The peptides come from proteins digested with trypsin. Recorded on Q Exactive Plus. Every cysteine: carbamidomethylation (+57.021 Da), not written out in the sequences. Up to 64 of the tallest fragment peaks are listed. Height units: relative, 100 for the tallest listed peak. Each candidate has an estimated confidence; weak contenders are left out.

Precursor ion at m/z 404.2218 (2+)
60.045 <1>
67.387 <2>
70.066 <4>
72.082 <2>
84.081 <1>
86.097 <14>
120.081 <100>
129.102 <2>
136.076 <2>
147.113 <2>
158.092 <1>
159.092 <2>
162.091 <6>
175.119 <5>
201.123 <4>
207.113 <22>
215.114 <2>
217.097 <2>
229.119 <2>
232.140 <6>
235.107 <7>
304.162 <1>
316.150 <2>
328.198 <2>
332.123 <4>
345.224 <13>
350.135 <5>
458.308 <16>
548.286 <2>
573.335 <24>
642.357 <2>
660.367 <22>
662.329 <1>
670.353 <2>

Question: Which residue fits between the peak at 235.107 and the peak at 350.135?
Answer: Delta = 115.028; match: aspartate (D) (residue mass 115.027).

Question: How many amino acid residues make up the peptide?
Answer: Residue count: 7.

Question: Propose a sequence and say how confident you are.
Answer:
  FSDILGR - almost certain

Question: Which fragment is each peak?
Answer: 175.119 y(1)+; 232.140 y(2)+; 345.224 y(3)+; 458.308 y(4)+; 573.335 y(5)+; 660.367 y(6)+; 235.107 b(2)+; 350.135 b(3)+; 158.092 y(1)-NH3+; 215.114 y(2)-NH3+; 328.198 y(3)-NH3+; 642.357 y(6)-H2O+; 217.097 b(2)-H2O+; 332.123 b(3)-H2O+; 207.113 a(2)+; 201.123 int DI-CO; 229.119 int DI; 316.150 int SDI; 60.045 Imm-S; 86.097 Imm-L/I; 120.081 Imm-F

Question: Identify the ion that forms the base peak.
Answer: m/z 120.081 is due to Imm-F, that is, the immonium ion of phenylalanine.

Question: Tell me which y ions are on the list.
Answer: y1, y2, y3, y4, y5 and y6.

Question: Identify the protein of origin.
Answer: Casein kinase II subunit alpha (NEZAVI_LOCUS10986, A0A9P0HIC9), residues 267 to 273.